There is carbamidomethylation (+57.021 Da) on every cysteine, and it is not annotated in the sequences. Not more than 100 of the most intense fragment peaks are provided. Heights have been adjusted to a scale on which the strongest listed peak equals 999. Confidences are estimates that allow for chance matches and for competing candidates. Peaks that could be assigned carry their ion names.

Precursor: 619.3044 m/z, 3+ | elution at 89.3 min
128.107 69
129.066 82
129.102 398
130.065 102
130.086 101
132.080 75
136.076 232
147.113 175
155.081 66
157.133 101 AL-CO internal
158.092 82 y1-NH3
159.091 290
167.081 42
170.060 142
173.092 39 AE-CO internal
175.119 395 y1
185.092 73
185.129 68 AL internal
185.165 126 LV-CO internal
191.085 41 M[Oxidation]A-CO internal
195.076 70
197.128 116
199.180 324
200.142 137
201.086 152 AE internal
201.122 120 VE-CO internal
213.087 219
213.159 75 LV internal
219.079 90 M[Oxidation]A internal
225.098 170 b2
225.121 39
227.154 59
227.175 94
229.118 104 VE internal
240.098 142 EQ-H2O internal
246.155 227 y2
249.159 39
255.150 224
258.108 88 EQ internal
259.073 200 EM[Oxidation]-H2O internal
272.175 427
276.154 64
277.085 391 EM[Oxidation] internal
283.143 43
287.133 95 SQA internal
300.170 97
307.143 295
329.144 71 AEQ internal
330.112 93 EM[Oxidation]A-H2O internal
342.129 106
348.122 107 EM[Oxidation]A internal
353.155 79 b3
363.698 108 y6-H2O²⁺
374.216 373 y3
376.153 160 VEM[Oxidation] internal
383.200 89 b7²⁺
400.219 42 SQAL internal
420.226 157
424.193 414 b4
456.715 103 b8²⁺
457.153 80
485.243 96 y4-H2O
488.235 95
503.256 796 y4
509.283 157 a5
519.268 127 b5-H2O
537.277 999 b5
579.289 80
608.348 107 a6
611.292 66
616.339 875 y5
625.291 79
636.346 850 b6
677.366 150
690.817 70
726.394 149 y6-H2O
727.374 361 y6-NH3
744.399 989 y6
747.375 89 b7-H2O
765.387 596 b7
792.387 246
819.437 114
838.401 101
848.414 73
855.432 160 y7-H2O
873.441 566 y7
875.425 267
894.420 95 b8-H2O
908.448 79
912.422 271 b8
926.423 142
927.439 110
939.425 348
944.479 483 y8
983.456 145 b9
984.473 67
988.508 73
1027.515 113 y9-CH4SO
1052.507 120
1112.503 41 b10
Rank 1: HSQALVEM[Oxidation]AEQLEQAR
Confidence: 0.99
PTMs: oxidation on M8 | Chemical formula: C76H126N24O28S | Protein's organism: Mus musculus | Residues whose order the peaks leave open: H1-S2

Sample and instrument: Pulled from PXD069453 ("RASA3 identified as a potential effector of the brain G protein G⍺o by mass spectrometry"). Sample: Mus musculus. The study asks whether activated Gαo directly binds effector proteins in the brain. Gαo complexes were immunopurified from mouse brain lysates pretreated with GDP or GTPγS, with control IgG immunoprecipitations as negative controls, in triplicate, and analysed by LC-MS/MS to find proteins enriched with active Gαo. Experimental condition: material: whole brain lysate immunoprecipitate; treatment: anti-Gαo IP, GDP; dose: 100 µM nucleotide; extract: gel plug in-gel tryptic digest. Protease used: trypsin. Spectra from Q Exactive Plus, fragmentation method HCD.